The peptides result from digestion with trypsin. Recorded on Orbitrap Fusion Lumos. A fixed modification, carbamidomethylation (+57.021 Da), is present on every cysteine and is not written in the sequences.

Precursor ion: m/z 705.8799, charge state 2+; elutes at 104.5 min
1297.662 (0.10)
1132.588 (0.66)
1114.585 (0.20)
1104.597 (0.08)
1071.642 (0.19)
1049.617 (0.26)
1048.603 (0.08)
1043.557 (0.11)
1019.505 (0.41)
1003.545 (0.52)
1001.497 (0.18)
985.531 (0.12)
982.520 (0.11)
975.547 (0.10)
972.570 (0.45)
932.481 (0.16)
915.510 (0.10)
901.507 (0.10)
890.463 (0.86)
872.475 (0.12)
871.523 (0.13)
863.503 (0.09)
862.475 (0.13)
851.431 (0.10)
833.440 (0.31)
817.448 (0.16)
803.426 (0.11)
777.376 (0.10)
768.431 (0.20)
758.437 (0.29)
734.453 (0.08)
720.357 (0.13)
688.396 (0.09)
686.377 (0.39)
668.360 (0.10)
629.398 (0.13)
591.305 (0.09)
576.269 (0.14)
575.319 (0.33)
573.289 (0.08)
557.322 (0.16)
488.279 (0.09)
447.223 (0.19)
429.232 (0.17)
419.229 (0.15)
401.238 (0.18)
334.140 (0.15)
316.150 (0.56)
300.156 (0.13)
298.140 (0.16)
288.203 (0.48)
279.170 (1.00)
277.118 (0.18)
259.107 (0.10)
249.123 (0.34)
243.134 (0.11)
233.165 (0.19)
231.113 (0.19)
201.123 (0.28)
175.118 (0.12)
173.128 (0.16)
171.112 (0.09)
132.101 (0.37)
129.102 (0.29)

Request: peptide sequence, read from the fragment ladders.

In neutral form, the 2+ precursor at m/z 705.8799 has a mass of 1409.745 Da.

In the y series, reading runs from the C-terminus and begins at water plus a proton (19.018):
y1 132.101: +113.083 = L/I
y2 279.170: +147.069 = F
y(n) 982.520: +703.350 = an unread stretch
y(n) 1297.662: +315.142 = an unread stretch
Difference between MH+ and the last y ion: 113.09 = L/I

Beginning at a proton (1.007), read the b ions from the N-terminus:
b2 201.123: +200.116 = maybe L/I + S, or T + V; order not shown
b3 316.150: +115.027 = D
b4 429.232: +113.082 = L/I
b5 557.322: +128.090 = K
b7 833.440: +276.118 = maybe E + F; order not shown
b8 890.463: +57.023 = G
b9 1003.545: +113.082 = L/I
b10 1132.588: +129.043 = E
Taking water and the last b ion from MH+ leaves 260.15 = maybe F + L/I; order not shown

From b 201.123, y 1297.662 and the neutral mass: 87.03 = S

Sequence with mass gaps: LSDLK[276.118]GLEFL. L is written for L/I.

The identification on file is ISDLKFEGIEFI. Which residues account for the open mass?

- FE: calculated 276.111, observed 276.118
Total: 1409.744 Da calculated, 1409.745 Da from the precursor.

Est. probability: 98%
Assigned peaks:
- y1+, 132.101
- y2+, 279.170
- y8+, 982.520
- y11+, 1297.662
- b2+, 201.123
- b3+, 316.150
- b4+, 429.232
- b5+, 557.322
- b7+, 833.440
- b8+, 890.463
- b9+, 1003.545
- b10+, 1132.588
- b3-H2O+, 298.140
- b9-H2O+, 985.531
- b10-H2O+, 1114.585
- a2+, 173.128
- a4+, 401.238
- a9+, 975.547
- a10+, 1104.597
- internal-GI, 171.112
- internal-IE, 243.134
- internal-FE-CO, 249.123
- internal-FE-H2O, 259.107
- internal-FE, 277.118
- internal-EGI, 300.156
- internal-FEG, 334.140
- internal-FEGI, 447.223